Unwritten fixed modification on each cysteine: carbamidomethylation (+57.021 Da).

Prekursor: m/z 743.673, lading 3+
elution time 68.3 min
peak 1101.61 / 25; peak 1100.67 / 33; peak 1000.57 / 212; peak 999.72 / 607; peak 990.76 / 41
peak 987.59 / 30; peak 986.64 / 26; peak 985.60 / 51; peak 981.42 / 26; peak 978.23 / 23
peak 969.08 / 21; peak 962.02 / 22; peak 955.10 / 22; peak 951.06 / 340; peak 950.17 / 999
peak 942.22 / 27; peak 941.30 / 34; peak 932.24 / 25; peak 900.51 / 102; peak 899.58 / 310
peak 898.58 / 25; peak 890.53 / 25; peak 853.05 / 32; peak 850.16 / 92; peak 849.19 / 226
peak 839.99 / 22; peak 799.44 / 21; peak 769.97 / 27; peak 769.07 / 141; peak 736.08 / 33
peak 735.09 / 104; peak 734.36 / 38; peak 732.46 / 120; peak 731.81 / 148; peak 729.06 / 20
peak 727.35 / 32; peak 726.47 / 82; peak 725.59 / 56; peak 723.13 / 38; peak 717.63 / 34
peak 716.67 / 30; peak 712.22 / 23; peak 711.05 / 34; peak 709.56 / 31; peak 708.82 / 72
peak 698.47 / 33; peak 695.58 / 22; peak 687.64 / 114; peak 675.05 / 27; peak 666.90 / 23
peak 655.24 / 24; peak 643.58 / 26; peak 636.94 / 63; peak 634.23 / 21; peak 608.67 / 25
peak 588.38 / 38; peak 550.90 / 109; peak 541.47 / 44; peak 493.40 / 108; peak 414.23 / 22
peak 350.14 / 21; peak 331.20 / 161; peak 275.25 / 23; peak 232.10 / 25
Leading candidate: CAVTTCYTGDN[Deamidated]GVLKTPDGAK, confident
Modifications: deamidation on N11
Molecular formula: C92H149N25O35S2
Calculated mass: 2228.0089 Da
Matched intensity: 58%
Fragment assignments: b2 = 232.10; y3 = 275.25; b3 = 331.20; b4-H2O = 414.23; y10++ = 493.40; y11++ = 550.90; y6 = 588.38; y13++ = 636.94; y14++ = 687.64; y7-H2O = 698.47; y15++ = 769.07; y16++ = 849.19; y17++ = 899.58; y18++ = 950.17; y10 = 985.60; y10 iso1 = 986.64; y19++ = 999.72; y11 = 1100.67; y11 iso1 = 1101.61

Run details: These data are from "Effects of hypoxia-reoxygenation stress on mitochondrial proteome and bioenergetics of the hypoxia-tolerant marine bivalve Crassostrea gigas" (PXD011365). Sample origin: Magallana gigas. Experimental condition: material: gill mitochondria; extract: phosphoprotein-enriched mitochondrial proteins. Proteolysis: trypsin. Fragmentation method: CID. Fragment masses are of low resolution, good to about 0.5 m/z.